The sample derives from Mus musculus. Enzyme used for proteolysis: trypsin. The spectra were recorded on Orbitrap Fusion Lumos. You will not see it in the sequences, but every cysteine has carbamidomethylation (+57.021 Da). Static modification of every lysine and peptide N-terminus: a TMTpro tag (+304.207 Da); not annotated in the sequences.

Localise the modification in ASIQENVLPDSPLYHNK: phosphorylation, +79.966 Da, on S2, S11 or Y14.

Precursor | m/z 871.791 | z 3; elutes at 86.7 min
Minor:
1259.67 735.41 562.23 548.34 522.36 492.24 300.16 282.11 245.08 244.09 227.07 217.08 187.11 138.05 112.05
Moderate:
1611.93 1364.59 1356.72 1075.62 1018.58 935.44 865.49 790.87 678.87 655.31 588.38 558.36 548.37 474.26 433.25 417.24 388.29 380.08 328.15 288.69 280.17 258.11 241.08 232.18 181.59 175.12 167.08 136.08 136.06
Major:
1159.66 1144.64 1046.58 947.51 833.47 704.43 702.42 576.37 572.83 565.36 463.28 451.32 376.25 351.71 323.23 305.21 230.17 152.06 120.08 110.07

The ion evidence from y4++ at 433.25, y4+ at 865.49 and y6+ at 1075.62 matches a modified S11 and not a modification on Y14. Ion(s) b3+ at 576.37, b6+ at 947.51 and b7+ at 1046.58: match for S11, no match for S2. It sits on S11: ASIQENVLPDS(ph)PLYHNK.

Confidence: firm, 99%
Peak labels:
- y1+ +K, 451.32
- y2+ +N, 565.36
- y3+ +H, 702.42
- y3++, 351.71
- y4+ +Y, 865.49
- y4++, 433.25
- y6+ +PL, 1075.62
- b1+ +A, 376.25
- b2+ +S, 463.28
- b3+ +I, 576.37
- b4+ +Q, 704.43
- b5+ +E, 833.47
- b6+ +N, 947.51
- b7+ +V, 1046.58
- b8+ +L, 1159.66
- y2-NH3+, 548.34
- y7-H3PO4+, 1144.64
- y7-H3PO4++, 572.83
- y8-H3PO4+, 1259.67
- y9-H3PO4+, 1356.72
- y9-H3PO4++, 678.87
- y10-H3PO4++, 735.41
- b3-H2O+, 558.36
- a3+, 548.37
- a7+, 1018.58
- internal EN, 244.09
- internal QE, 258.11
- internal PDS(ph), 380.08
- imm(H), 110.07
- imm(Y), 136.08
- tag ion, 305.21